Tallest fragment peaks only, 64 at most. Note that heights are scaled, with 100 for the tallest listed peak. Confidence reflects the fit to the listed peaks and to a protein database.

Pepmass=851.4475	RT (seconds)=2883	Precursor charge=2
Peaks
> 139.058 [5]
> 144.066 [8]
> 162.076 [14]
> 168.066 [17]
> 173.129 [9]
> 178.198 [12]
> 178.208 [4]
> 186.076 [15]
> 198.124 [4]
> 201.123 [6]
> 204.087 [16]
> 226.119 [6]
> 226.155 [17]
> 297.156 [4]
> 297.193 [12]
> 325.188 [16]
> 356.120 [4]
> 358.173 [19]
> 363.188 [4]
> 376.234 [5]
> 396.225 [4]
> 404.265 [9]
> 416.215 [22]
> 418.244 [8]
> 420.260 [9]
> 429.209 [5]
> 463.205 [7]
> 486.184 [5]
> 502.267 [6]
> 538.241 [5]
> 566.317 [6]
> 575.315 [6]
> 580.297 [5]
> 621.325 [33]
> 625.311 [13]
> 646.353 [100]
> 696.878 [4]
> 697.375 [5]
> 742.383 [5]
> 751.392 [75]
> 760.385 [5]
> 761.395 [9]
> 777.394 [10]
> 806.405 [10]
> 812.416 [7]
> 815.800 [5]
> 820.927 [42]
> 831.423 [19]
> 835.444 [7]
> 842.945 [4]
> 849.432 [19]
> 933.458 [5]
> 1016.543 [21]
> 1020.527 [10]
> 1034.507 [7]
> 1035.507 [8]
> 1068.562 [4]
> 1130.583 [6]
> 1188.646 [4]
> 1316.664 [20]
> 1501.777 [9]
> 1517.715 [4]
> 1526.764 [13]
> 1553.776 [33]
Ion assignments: y(3) at 363.188, y(10)^2+ at 566.317, y(11) at 1188.646, y(14) at 1501.777, y(14)^2+ at 751.392, b(2) at 201.123, y(4)-H2O at 416.215, y(14)-H2O^2+ at 742.383, a(2) at 173.129, p-NH3^2+ at 842.945
Best hit: SLPSEGDKIVELASEK - 0.90
Modified residues: none; Elemental formula: C73H124N18O28; Precursor error: -1.6 ppm; Bond coverage: 4 of 15; From protein: Uncharacterized protein (LOC112276828, A0A2K1IF67); Measured neutral mass: 1700.880 Da; Residues whose order the peaks leave open: S1-L2, P3-E5, D7-A13, S14-K16

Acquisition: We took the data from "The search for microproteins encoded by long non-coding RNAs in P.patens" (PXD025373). Organism: Physcomitrium patens. Experimental condition: material: gametophore; extract: endogenous peptides. Digestion enzyme: none used. Setup: Q Exactive HF, HCD.